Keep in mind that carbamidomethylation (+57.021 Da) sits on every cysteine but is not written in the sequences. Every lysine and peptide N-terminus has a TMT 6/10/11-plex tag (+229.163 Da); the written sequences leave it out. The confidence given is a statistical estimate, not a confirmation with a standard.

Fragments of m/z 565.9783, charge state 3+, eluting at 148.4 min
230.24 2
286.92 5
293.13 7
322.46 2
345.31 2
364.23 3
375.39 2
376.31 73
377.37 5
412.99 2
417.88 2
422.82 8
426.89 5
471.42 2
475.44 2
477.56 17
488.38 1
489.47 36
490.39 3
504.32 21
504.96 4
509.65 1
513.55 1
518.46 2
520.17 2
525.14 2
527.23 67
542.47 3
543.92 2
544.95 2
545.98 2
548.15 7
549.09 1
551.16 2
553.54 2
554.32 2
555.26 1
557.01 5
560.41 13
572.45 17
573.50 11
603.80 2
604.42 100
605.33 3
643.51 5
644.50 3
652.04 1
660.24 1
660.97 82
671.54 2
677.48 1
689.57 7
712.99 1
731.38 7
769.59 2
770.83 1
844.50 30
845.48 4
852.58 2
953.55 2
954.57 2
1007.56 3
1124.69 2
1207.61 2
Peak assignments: 345.31 is b1, 376.31 is y1, 377.37 is y1 isotope, 422.82 is b6 2+, 426.89 is y5 2+, 471.42 is y2-H2O, 489.47 is y2, 490.39 is y2 isotope, 504.32 is b7 2+, 527.23 is b3-H2O, 542.47 is y3-H2O, 560.41 is y3, 604.42 is b9 2+, 660.97 is b10 2+, 689.57 is y4, 731.38 is b5, 844.50 is b6, 845.48 is b6 isotope, 852.58 is y5, 1007.56 is b7, 1207.61 is b9
Best hit: DEADALYEALK
P(correct): 0.99
Modifications: only the fixed ones
Formula: C70[13C]8H124N14[15N]2O25
Precursor mass error: -0.1 ppm
Explained intensity: 77%
Backbone bonds with an ion: 7 of 10
Source protein: Apolipoprotein L3 (APOL3, O95236)
Position in protein: 118-128
Stretches of unproven order: E2-A5

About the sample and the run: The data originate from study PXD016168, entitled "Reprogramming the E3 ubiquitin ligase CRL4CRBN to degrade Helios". Sample from Homo sapiens. The peptides result from digestion with trypsin. Measured on Orbitrap Fusion Lumos (CID). Fragment masses are of low resolution, good to about 0.5 m/z.